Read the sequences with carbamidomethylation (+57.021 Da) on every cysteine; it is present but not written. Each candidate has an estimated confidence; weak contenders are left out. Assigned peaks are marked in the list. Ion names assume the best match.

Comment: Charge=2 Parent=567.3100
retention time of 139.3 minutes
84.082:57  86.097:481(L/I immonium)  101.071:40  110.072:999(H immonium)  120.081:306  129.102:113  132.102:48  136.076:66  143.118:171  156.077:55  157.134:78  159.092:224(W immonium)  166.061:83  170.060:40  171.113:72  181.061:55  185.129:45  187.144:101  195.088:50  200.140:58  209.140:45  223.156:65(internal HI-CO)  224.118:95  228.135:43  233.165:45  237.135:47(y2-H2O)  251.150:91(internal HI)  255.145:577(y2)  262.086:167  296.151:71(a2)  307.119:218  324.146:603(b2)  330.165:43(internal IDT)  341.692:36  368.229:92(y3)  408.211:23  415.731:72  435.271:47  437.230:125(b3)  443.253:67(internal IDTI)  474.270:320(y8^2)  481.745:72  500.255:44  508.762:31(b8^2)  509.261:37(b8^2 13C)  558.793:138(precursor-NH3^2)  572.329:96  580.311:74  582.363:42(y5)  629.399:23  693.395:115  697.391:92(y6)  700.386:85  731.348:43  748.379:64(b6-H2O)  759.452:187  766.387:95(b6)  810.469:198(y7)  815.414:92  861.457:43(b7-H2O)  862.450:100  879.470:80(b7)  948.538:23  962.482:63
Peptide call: WHIDTILHV [almost certain]
Modifications: none
Molecular formula: C54H80N14O13
Theoretical neutral mass: 1132.6029 Da
Precursor mass error: +2.2 ppm
Matched intensity: 59%

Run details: Taxonomy: Homo sapiens. Conditions of this sample: material: glioblastoma cell line cells. The peptide ions were fragmented by HCD.